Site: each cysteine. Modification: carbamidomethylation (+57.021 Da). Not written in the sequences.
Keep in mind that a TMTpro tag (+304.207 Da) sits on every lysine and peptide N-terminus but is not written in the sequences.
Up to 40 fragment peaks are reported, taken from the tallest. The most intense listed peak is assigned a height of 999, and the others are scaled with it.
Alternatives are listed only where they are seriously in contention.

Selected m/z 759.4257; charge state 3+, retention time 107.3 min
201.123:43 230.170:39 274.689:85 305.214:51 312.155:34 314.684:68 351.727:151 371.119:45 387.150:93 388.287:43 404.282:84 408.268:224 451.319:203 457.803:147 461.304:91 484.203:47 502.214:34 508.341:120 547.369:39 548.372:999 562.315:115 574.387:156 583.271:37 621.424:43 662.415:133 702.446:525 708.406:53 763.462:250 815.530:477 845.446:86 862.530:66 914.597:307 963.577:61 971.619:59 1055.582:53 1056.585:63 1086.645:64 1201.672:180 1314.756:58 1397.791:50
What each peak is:
ion	m/z
tag ion	305.214
y1	451.319
y2	508.341
b2	562.315
y3	621.424
b4	845.446
b6	1055.582
b6 13C	1056.585
Possible peptides:
1) EQPWPLPVQM(+15.99)ELGK - 0.90
Monoisotopic mass: 2275.2532 Da
Error: +0.9 ppm
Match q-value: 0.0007
From protein: DNA-directed RNA polymerase, mitochondrial (POLRMT, O00411)
Protein positions: 564-577
Species: Homo sapiens
Residues the ladder does not order: E1-Q2, P3-W4, P5-L6, P7-E11

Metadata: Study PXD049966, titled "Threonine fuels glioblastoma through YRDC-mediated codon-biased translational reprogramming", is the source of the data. Material from Homo sapiens was analysed. The sample: strain: GSC456; material: glioblastoma stem cells; health: glioblastoma; fraction: 04. Digested with trypsin. Acquisition details: instrument Orbitrap Fusion Lumos, fragmentation HCD.